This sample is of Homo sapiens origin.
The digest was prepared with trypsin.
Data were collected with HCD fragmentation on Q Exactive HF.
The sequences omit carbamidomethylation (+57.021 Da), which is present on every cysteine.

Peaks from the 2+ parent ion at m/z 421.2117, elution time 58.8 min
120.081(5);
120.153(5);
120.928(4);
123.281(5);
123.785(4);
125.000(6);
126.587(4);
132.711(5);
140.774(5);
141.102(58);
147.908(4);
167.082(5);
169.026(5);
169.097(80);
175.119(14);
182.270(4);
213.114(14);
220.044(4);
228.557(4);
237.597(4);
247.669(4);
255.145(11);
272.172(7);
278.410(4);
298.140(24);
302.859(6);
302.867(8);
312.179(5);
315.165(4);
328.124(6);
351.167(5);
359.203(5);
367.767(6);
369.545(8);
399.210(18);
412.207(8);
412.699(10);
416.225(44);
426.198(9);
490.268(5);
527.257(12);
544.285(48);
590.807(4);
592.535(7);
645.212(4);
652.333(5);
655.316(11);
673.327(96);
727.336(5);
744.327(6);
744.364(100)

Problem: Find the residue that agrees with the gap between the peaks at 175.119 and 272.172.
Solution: Delta = 97.053; match: proline (P) (residue mass 97.053).

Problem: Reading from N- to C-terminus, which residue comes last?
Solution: R = arginine.

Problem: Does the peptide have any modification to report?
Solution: The answer is no.

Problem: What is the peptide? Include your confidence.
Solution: PAEQGSPR (confidence 99%)

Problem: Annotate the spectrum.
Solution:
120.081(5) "?";
120.153(5) "?";
120.928(4) "?";
123.281(5) "?";
123.785(4) "?";
125.000(6) "?";
126.587(4) "?";
132.711(5) "?";
140.774(5) "?";
141.102(58) "a2";
147.908(4) "?";
167.082(5) "?";
169.026(5) "?";
169.097(80) "b2";
175.119(14) "y1";
182.270(4) "?";
213.114(14) "?";
220.044(4) "?";
228.557(4) "?";
237.597(4) "?";
247.669(4) "?";
255.145(11) "y2-NH3";
272.172(7) "y2";
278.410(4) "?";
298.140(24) "b3";
302.859(6) "?";
302.867(8) "?";
312.179(5) "?";
315.165(4) "?";
328.124(6) "?";
351.167(5) "?";
359.203(5) "y3";
367.767(6) "?";
369.545(8) "?";
399.210(18) "?";
412.207(8) "parent-H2O^2";
412.699(10) "parent-NH3^2";
416.225(44) "y4";
426.198(9) "b4";
490.268(5) "?";
527.257(12) "y5-NH3";
544.285(48) "y5";
590.807(4) "?";
592.535(7) "?";
645.212(4) "?";
652.333(5) "?";
655.316(11) "y6-H2O";
673.327(96) "y6";
727.336(5) "y7-NH3";
744.327(6) "?";
744.364(100) "y7"

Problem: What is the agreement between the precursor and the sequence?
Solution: Since the calculated m/z is 421.2118, the error works out to -0.2 ppm.

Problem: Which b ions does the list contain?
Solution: b2, b3 and b4.

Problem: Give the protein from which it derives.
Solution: Spectrin beta chain, non-erythrocytic 1 (SPTBN1, Q01082), residues 2133 to 2140.